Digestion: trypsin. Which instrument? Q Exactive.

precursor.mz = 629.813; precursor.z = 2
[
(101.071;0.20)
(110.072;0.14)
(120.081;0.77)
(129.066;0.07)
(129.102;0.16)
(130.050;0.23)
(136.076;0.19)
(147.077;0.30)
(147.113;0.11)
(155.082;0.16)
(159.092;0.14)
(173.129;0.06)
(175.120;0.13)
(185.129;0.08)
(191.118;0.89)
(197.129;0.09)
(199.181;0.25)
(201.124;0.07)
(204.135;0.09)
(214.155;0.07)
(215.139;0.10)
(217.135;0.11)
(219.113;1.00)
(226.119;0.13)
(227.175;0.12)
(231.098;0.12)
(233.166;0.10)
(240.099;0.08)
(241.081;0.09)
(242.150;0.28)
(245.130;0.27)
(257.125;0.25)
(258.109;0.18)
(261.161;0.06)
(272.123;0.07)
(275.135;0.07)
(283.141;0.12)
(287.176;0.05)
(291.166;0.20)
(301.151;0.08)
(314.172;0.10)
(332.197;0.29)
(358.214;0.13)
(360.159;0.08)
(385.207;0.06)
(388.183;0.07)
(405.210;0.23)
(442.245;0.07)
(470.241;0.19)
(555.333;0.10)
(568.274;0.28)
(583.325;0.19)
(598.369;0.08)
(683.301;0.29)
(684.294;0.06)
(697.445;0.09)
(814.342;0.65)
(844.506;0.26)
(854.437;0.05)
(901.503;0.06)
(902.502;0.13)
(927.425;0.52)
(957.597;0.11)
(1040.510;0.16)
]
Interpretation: AFILMDYNSGK - 0.99
Backbone bonds with an ion: 9 of 10 | Order not shown by the fragments: A1-F2
Ions assigned:
  219.113 b2
  191.118 a2
  120.081 F immonium
  814.342 y7
  927.425 y8
  683.301 y6
  332.197 b3
  568.274 y5
  199.181 IL-CO internal
  405.210 y4
  291.166 y3
  136.076 Y immonium
  1040.510 y9
  129.102 y1-H2O
  358.214 ILM internal
  227.175 IL internal
  147.113 y1
  233.166 FI-CO internal
  204.135 y2
  360.159 LMD internal
  388.183 y4-NH3
  261.161 FI internal